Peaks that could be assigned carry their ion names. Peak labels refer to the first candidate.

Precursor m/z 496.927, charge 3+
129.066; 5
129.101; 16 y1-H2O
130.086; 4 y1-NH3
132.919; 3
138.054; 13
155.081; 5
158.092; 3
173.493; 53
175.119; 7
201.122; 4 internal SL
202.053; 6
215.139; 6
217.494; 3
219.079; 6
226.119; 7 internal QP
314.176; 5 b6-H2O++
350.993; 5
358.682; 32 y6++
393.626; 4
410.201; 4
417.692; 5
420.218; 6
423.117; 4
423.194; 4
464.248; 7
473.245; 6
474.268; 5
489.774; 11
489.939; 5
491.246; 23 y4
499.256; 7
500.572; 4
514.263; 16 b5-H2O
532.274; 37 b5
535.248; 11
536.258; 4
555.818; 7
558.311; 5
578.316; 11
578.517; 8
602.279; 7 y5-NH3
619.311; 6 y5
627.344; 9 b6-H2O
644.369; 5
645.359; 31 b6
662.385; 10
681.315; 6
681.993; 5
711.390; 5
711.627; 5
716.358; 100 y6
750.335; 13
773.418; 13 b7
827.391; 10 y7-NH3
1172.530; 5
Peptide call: KQTSSLQPQSQEK (prob. 90%)
Modified residues: none | Monoisotopic mass: 1487.7580 Da | Intensity explained: 53% | Backbone bonds with an ion: 5 of 12 | Protein match: WASH complex subunit 2 (Washc2, Q6PGL7) | Protein positions: 584-596 | Organism: Mus musculus | Observed mass: 1487.759 Da | Order not fixed by the main ion series: K1-S5, S10-K13

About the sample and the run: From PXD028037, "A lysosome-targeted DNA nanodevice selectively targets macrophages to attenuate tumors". The sample was sourced from Mus musculus. Digestion enzyme: trypsin. Instrument: Orbitrap Fusion Lumos (fragmentation by HCD).